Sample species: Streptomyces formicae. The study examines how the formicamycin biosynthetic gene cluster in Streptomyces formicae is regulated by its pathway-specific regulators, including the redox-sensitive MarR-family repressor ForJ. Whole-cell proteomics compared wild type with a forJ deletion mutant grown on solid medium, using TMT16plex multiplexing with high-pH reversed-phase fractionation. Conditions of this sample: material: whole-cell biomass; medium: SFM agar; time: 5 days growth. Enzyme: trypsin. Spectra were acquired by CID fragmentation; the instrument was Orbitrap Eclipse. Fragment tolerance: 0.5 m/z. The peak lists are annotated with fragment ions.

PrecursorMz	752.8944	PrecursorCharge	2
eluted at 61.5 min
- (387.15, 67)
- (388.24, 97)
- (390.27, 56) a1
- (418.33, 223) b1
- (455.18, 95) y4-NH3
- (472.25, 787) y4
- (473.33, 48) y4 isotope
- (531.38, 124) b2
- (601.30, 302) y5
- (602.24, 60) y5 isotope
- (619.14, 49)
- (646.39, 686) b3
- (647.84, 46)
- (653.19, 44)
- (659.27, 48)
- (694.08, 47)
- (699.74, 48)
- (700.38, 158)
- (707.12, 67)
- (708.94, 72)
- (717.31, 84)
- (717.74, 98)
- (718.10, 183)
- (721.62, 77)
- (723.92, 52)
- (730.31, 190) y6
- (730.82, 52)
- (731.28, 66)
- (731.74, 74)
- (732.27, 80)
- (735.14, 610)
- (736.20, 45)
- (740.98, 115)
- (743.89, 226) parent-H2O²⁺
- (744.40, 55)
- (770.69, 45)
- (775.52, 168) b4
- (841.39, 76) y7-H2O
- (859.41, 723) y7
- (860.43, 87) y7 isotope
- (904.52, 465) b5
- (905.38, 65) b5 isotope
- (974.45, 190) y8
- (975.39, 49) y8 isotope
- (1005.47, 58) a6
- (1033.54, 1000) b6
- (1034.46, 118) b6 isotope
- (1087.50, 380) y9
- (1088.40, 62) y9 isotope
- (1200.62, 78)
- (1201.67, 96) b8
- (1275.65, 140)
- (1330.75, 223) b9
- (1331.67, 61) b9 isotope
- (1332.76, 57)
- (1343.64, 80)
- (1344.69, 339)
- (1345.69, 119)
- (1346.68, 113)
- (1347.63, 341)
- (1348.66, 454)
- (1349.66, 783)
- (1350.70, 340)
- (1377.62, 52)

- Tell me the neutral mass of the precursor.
  1503.774 Da. Working: subtract the proton mass 1.00728 from the m/z, then multiply by 2.

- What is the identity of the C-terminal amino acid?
  Arginine, i.e. R.

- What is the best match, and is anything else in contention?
  [TMTpro]-LLDEEEPAER, near certain, 99%

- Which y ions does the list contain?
  y4, y5, y6, y7, y8 and y9.

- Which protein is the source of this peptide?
  AAA+ ATPase domain-containing protein (KY5_5107c, A0A291QFB1), residues 566 to 575.

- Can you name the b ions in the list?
  b1, b2, b3, b4, b5, b6, b8 and b9.

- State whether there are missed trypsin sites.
  No.